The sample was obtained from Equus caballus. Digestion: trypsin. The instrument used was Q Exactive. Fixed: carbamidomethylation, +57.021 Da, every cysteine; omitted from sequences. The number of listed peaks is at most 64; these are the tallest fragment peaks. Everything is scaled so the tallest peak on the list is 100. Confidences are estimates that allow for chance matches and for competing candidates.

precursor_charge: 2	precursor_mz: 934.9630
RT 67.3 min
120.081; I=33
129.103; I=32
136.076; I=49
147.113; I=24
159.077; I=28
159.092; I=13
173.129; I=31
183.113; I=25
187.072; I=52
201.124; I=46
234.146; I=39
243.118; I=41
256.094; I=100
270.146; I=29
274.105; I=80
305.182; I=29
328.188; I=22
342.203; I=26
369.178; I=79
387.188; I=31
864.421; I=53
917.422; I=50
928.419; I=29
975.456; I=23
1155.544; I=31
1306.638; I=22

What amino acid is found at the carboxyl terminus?
Lysine (K)

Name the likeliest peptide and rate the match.
DASLLDVVQGYM[Oxidation]QQASK (99%)

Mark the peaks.
129.103 -> y1-H2O, 136.076 -> Imm-Y, 147.113 -> y1, 159.077 -> a2, 173.129 -> int. SL-CO, 183.113 -> int. SL-H2O, 187.072 -> b2, 201.124 -> int. SL, 234.146 -> y2, 256.094 -> b3-H2O, 274.105 -> b3, 305.182 -> y3, 328.188 -> int. LDV, 342.203 -> int. LLD, 369.178 -> b4-H2O, 387.188 -> b4, 864.421 -> y8-CH4SO, 928.419 -> y8, 1155.544 -> y10

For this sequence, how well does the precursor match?
By calculation the m/z is 934.9566, which means an error of +6.9 ppm.

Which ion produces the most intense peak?
Ion: b3-H2O. m/z: 256.094. Corresponds to the first 3 residues (DAS), charge 1+ after loss of water.